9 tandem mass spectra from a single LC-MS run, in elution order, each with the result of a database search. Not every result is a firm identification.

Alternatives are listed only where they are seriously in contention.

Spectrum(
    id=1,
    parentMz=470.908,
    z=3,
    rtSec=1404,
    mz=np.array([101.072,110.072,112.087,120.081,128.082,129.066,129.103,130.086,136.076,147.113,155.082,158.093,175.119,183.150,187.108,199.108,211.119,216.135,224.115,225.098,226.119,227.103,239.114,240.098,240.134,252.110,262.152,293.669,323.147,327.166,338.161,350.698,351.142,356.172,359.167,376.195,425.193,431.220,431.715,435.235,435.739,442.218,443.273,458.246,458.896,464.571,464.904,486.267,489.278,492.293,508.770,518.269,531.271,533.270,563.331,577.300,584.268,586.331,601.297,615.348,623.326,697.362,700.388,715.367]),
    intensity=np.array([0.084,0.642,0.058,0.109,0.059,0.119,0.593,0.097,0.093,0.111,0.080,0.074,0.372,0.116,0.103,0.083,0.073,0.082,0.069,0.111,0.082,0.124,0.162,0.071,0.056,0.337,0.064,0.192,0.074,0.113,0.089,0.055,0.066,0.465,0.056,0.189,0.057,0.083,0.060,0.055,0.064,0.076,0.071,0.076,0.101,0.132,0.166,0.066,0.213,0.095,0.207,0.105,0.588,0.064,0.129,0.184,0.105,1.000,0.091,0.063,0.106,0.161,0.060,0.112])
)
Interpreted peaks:
175.119 y1 +R
531.271 y4 +PMQ
458.246 y7++ +LRD
508.770 y8++ +T
577.300 y9++ +H
158.093 y1-NH3
239.114 b2-H2O
240.098 b2-NH3
431.220 b7-H2O++
431.715 b7-NH3++
101.072 a1
464.571 precursor-H2O+++
464.904 precursor-NH3+++
486.267 internal-TLRD
110.072 immonium H
112.087 immonium R-NH3
Suggested sequence: QQHTLRDPMQR via the M+1 peak
Estimated confidence: confident
PTMs: none
Elemental formula: C57H96N22O18S
Backbone bonds with an ion: 5 of 10
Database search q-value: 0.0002
Protein's organism: Homo sapiens
Measured neutral mass: 1409.702 Da (M+1 peak)
Residues whose order the peaks leave open: L5-D7, P8-Q10

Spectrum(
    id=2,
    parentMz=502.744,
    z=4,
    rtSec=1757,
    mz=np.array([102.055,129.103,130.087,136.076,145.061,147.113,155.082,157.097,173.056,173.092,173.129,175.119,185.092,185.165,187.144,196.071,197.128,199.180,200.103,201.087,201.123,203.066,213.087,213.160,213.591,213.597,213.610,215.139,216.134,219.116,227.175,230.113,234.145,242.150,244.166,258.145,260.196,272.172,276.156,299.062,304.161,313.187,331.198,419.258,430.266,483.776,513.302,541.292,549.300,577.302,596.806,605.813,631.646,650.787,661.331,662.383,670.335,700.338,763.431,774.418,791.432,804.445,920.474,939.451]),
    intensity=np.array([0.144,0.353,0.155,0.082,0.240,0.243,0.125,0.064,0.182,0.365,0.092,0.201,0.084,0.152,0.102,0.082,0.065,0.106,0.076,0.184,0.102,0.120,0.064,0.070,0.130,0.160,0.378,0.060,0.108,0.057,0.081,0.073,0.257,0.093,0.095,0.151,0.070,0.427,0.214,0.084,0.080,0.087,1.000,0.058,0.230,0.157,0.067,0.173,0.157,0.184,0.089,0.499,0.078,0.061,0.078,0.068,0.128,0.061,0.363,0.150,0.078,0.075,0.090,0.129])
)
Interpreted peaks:
147.113 y1 +K
234.145 y2 +S
331.198 y3 +P
430.266 y4 +V
577.302 y5 +M[+15.9949]
791.432 y7 +TL
920.474 y8 +E
631.646 y17+++
173.056 b2 +N[+0.9840]G
129.103 y1-H2O
130.087 y1-NH3
216.134 y2-H2O
313.187 y3-H2O
157.097 y3-H2O++
513.302 y5-CH4SO
650.787 b12-H2O++
145.061 a2
102.055 immonium E
Suggested sequence: N[+0.9840]GSDDQDKKVETLM[+15.9949]VPSK
Estimated confidence: confident
PTMs: deamidation on N1 and oxidation on M14
Elemental formula: C82H138N22O34S
Backbone bonds with an ion: 9 of 17
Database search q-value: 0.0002
Protein's organism: Homo sapiens
Measured neutral mass: 2006.947 Da
Residues whose order the peaks leave open: S3-V10, T12-L13

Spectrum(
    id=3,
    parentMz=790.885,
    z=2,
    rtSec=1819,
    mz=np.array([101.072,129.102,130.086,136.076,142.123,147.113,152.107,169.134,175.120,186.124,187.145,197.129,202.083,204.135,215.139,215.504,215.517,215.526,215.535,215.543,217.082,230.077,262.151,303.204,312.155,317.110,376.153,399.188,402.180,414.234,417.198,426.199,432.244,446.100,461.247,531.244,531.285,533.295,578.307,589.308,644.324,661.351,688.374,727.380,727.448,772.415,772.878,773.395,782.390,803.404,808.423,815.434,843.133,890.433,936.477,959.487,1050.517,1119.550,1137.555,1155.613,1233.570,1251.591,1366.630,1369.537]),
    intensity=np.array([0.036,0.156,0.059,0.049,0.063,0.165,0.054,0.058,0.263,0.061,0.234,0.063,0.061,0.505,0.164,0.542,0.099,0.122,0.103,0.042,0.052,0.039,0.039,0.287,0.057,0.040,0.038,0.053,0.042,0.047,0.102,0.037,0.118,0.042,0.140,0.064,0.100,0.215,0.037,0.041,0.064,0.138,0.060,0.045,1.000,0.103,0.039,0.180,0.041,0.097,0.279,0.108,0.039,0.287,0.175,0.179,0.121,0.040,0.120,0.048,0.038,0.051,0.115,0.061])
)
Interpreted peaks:
147.113 y1 +K
204.135 y2 +G
303.204 y3 +V
432.244 y4 +E
533.295 y5 +T
661.351 y6 +Q
808.423 y7 +F
936.477 y8 +Q
1050.517 y9 +N
1137.555 y10 +S
1251.591 y11 +N
1366.630 y12 +N[+0.9840]
215.139 b2 +LT
531.244 b5 +N[+0.9840]NS
129.102 y1-H2O
130.086 y1-NH3
186.124 y2-H2O
414.234 y4-H2O
644.324 y6-NH3
1119.550 y10-H2O
1233.570 y11-H2O
197.129 b2-H2O
312.155 b3-H2O
426.199 b4-H2O
187.145 a2
317.110 internal-N[+0.9840]NS
101.072 immonium Q
Suggested sequence: LTN[+0.9840]NSNQFQTEVGK
Estimated confidence: fairly confident
PTMs: deamidation on N3
Elemental formula: C66H105N19O26
Backbone bonds with an ion: 12 of 13
Protein's organism: Homo sapiens
Measured neutral mass: 1579.755 Da
Residues whose order the peaks leave open: L1-T2

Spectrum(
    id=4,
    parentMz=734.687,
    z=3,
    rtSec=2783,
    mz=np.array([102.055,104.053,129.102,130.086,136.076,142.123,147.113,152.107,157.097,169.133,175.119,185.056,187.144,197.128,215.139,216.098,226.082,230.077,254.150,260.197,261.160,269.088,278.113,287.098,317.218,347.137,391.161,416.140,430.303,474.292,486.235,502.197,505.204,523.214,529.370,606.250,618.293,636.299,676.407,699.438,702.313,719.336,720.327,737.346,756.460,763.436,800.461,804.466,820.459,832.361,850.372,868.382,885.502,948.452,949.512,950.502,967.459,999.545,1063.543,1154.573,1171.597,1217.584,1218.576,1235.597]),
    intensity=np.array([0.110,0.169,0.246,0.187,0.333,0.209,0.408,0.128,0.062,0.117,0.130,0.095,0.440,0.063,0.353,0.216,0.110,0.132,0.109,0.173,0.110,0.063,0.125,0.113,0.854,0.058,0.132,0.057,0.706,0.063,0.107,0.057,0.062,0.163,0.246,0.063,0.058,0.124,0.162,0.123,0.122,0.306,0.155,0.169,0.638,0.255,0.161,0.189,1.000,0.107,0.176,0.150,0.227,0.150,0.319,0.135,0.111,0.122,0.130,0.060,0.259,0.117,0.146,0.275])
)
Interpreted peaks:
147.113 y1 +K
260.197 y2 +I
317.218 y3 +G
430.303 y4 +L
529.370 y5 +V
676.407 y6 +M[+15.9949]
763.436 y7 +S
820.459 y8 +G
1063.543 y10 +NE
1235.597 y12 +GN[+0.9840]
215.139 b2 +LT
636.299 b6
737.346 b7 +T
868.382 b8 +M
967.459 b9 +V
129.102 y1-H2O
130.086 y1-NH3
699.438 y7-CH4SO
756.460 y8-CH4SO
885.502 y9-CH4SO
999.545 y10-CH4SO
1171.597 y12-CH4SO
1217.584 y12-H2O
1218.576 y12-NH3
197.128 b2-H2O
254.150 b3-H2O
719.336 b7-H2O
850.372 b8-H2O
187.144 a2
157.097 internal-VG
216.098 internal-NT
230.077 internal-N[+0.9840]N
278.113 internal-YN
287.098 internal-GN[+0.9840]N
347.137 internal-NTM
416.140 internal-GN[+0.9840]NE
102.055 immonium E
104.053 immonium M
136.076 immonium Y
Suggested sequence: LTGSYNTMVGN[+0.9840]NEGSM[+15.9949]VLGIK
Estimated confidence: leaning
Other candidates: LTGSYNTMVGNNEGSM[+15.9949]VLGLK via the M+1 peak (doubtful); LTGSYNTMVGNN[+0.9840]EGSM[+15.9949]VLGIK (doubtful)
Measured neutral mass: 2201.039 Da

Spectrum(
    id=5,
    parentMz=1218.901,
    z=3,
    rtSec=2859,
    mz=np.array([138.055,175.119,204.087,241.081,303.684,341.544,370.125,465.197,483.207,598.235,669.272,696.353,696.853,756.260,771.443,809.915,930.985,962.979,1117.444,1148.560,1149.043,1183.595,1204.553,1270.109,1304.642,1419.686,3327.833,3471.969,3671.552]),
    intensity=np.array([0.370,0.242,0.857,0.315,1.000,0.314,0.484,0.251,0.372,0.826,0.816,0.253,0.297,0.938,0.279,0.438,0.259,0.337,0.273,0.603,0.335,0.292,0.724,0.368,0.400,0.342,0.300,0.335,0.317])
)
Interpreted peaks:
175.119 y1 +R
771.443 y8
1183.595 y11 +QM[+15.9949]H
696.353 y13++ +HA
809.915 y16++ +GAV
1148.560 y22++
1304.642 y25++ +ALQ
241.081 b2-H2O
370.125 b3-H2O
483.207 b4-H2O
598.235 b5-H2O
669.272 b6-H2O
696.853 y13++ isotope
Suggested sequence: Q[+0.9840]EELDAMTQALQEQDSAFGAVHAQM[+15.9949]HAAVGQLGR
Estimated confidence: tentative
Other candidates: QEELDAMTQ[+0.9840]ALQEQDSAFGAVHAQM[+15.9949]HAAVGQLGR (doubtful)
Measured neutral mass: 3653.681 Da

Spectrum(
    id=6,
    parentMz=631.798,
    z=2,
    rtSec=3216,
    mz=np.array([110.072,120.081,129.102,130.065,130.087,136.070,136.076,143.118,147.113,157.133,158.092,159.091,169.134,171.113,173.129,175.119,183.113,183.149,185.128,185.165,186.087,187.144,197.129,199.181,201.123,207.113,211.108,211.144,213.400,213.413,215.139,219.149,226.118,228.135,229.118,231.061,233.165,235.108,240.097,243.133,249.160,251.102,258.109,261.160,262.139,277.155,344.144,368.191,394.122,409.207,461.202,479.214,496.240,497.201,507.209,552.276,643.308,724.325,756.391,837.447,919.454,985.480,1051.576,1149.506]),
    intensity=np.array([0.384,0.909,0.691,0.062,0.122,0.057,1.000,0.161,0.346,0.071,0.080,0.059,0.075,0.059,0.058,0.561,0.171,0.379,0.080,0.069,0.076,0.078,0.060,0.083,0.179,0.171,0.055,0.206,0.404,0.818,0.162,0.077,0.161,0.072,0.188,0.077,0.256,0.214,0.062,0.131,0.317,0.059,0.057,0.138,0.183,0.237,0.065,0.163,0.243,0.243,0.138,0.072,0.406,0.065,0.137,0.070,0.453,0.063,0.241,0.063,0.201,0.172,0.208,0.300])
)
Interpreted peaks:
147.113 y1 +K
262.139 y2 +D
409.207 y3 +F
496.240 y4 +S
643.308 y5 +F
756.391 y6 +I
919.454 y7 +Y
1149.506 y9 +N[+0.9840]D
229.118 b2 +LN[+0.9840]
344.144 b3 +D
507.209 b4 +Y
129.102 y1-H2O
130.087 y1-NH3
479.214 y4-NH3
211.108 b2-H2O
201.123 a2
394.122 internal-N[+0.9840]DY
497.201 internal-FSFD
120.081 immonium F
136.076 immonium Y
Suggested sequence: LN[+0.9840]DYIFSFDK
Estimated confidence: confident
PTMs: deamidation on N2
Elemental formula: C60H83N11O19
Backbone bonds with an ion: 9 of 9
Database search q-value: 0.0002
Protein's organism: Homo sapiens
Measured neutral mass: 1261.581 Da
Residues whose order the peaks leave open: none

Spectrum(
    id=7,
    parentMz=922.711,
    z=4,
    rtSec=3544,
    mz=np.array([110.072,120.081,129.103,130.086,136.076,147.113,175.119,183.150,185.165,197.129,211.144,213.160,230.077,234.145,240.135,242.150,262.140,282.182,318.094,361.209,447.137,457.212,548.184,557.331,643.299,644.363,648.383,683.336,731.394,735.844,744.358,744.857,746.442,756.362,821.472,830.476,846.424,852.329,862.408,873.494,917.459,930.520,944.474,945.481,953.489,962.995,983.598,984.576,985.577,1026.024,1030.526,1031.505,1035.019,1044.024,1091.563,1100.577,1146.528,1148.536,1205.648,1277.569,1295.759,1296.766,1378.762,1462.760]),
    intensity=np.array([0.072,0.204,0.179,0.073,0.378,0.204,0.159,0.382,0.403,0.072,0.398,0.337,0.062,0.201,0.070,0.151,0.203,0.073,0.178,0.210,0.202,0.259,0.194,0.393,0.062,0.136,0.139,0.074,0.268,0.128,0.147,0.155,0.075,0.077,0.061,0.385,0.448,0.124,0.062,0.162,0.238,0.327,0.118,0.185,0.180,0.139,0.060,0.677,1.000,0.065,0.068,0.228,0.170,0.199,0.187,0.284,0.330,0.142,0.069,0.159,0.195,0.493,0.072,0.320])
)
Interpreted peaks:
147.113 y1 +K
262.140 y2 +D
361.209 y3 +V
557.331 y5 +PV
644.363 y6 +S
731.394 y7 +S
846.424 y8 +D
917.459 y9 +A
1031.505 y10 +N
1146.528 y11 +D
1277.569 y12 +M
744.358 y14++ +PL
1044.024 b18++
1100.577 b19++ +I
1205.648 b21++ +PL
129.103 y1-H2O
130.086 y1-NH3
735.844 y14-NH3++
240.135 b2-NH3
683.336 b6-NH3
953.489 b17-H2O++
1035.019 b18-H2O++
1091.563 b19-H2O++
457.212 internal-PLMD
110.072 immonium H
120.081 immonium F
136.076 immonium Y
744.857 y14++ isotope
Suggested sequence: QKTENVFVDEPLIHATTYIPLMDNADSSPVVDK via the M+1 peak
Estimated confidence: fairly confident
PTMs: none
Elemental formula: C163H256N40O55S
Backbone bonds with an ion: 13 of 32
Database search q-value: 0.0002
Protein's organism: Homo sapiens
Measured neutral mass: 3686.815 Da (M+1 peak)
Residues whose order the peaks leave open: Q1-Y18, P20-L21, P29-V30

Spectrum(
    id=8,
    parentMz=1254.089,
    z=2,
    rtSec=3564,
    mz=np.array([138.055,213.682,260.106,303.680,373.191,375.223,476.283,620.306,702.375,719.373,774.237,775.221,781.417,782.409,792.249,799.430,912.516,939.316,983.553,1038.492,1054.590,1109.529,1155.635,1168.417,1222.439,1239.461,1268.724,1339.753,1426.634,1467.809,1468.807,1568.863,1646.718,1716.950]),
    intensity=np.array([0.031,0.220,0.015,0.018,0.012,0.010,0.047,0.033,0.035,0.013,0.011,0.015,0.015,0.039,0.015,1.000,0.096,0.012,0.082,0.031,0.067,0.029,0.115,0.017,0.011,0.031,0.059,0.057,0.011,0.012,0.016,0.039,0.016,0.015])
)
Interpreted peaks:
476.283 y4
702.375 y6 +PE
799.430 y7 +P
912.516 y8 +I
983.553 y9 +A
1054.590 y10 +A
1155.635 y11 +T
1268.724 y12 +L
1339.753 y13 +A
1467.809 y14 +Q
1568.863 y15 +T
792.249 b7
939.316 b8 +F
1168.417 b10 +TQ
1239.461 b11 +A
781.417 y7-H2O
782.409 y7-NH3
774.237 b7-H2O
775.221 b7-NH3
1222.439 b11-NH3
1468.807 y14 isotope
Suggested sequence: AN[+0.9840]C[+57.0215]SDNEFTQALTAAIPPESLTR
Estimated confidence: leaning
Other candidates: ANC[+57.0215]SDN[+0.9840]EFTQALTAAIPPESLTR (doubtful)
Positional isomers that this scan does not fully resolve.
Protein's organism: Homo sapiens
Measured neutral mass: 2506.163 Da

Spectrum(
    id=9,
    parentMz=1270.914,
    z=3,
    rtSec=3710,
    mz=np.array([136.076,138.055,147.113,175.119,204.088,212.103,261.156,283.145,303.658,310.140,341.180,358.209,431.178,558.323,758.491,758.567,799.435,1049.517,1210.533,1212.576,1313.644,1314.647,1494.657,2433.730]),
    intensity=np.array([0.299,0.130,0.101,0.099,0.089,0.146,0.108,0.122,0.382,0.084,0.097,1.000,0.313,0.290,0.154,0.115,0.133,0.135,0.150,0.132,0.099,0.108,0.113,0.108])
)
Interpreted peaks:
147.113 y1 +K
261.156 y2 +N
358.209 y3 +P
558.323 y5 +SL
1049.517 y9
1212.576 y10 +Y
1313.644 y11 +T
431.178 b4
1210.533 b11
341.180 y3-NH3
212.103 internal-PN
136.076 immonium Y
1314.647 y11 isotope
Suggested sequence: SDVEVQTENHAPWSISDYFYQTYYNDVSLPNK via the M+1 peak
Estimated confidence: fairly confident
PTMs: none
Elemental formula: C172H241N41O58
Backbone bonds with an ion: 9 of 31
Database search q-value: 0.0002
Protein's organism: Homo sapiens
Measured neutral mass: 3809.720 Da (M+1 peak)
Residues whose order the peaks leave open: S1-E4, V5-A11, P12-Q21, Y24-V27, S28-L29

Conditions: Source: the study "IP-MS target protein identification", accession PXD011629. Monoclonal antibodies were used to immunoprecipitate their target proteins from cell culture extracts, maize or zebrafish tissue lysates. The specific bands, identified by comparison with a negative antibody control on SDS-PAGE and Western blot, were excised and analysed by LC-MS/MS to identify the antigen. Sample conditions: material: SDS-PAGE gel band of immunoprecipitate; treatment: immunoprecipitation with monoclonal antibody; extract: antibody pull-down, in-gel digest. Protease for the digest: trypsin. Spectra were acquired by HCD fragmentation.